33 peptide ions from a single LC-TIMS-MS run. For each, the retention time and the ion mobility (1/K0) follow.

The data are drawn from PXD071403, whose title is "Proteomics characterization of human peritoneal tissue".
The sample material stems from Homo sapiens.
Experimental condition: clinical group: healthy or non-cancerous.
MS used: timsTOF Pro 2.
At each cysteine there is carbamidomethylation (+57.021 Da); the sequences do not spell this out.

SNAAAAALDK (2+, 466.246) RT 7.4 min; 1/K0 = 0.763
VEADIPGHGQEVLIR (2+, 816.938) RT 17.6 min; 1/K0 = 1.036
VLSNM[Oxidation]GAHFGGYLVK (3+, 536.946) RT 18.1 min; 1/K0 = 0.808
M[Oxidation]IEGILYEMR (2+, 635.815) RT 27.2 min; 1/K0 = 0.911
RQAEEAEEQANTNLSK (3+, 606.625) RT 7.2 min; 1/K0 = 0.858
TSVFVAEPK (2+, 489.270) RT 12.8 min; 1/K0 = 0.816
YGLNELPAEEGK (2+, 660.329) RT 18.3 min; 1/K0 = 0.910
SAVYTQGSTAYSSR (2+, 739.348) RT 9.9 min; 1/K0 = 0.954
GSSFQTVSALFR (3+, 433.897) RT 30.2 min; 1/K0 = 0.724
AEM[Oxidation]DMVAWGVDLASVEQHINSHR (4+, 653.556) RT 32.1 min; 1/K0 = 0.839
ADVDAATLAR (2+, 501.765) RT 11.3 min; 1/K0 = 0.792
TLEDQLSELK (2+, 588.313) RT 24.1 min; 1/K0 = 0.903
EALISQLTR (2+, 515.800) RT 21.0 min; 1/K0 = 0.821
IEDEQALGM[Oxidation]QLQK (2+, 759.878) RT 15.8 min; 1/K0 = 0.968
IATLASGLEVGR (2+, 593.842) RT 21.1 min; 1/K0 = 0.856
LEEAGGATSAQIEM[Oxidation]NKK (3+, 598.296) RT 7.9 min; 1/K0 = 0.850
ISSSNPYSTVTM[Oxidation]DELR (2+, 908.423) RT 19.0 min; 1/K0 = 1.066
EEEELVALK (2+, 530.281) RT 17.2 min; 1/K0 = 0.855
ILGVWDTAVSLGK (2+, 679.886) RT 31.8 min; 1/K0 = 0.943
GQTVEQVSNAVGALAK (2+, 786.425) RT 24.5 min; 1/K0 = 0.997
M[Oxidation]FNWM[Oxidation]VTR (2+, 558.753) RT 20.5 min; 1/K0 = 0.817
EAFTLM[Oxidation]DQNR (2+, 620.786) RT 13.6 min; 1/K0 = 0.858
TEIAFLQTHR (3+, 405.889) RT 17.8 min; 1/K0 = 0.714
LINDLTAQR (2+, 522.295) RT 13.2 min; 1/K0 = 0.841
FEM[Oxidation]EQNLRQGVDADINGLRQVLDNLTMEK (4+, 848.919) RT 40.1 min; 1/K0 = 0.860
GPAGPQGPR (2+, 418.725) RT 4.7 min; 1/K0 = 0.715
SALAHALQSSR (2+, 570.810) RT 9.1 min; 1/K0 = 0.891
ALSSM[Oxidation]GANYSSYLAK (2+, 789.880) RT 18.8 min; 1/K0 = 0.999
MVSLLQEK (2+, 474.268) RT 17.5 min; 1/K0 = 0.790
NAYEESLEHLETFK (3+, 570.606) RT 26.9 min; 1/K0 = 0.837
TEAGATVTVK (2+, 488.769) RT 6.6 min; 1/K0 = 0.798
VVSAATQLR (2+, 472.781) RT 8.7 min; 1/K0 = 0.798
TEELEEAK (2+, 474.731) RT 6.3 min; 1/K0 = 0.790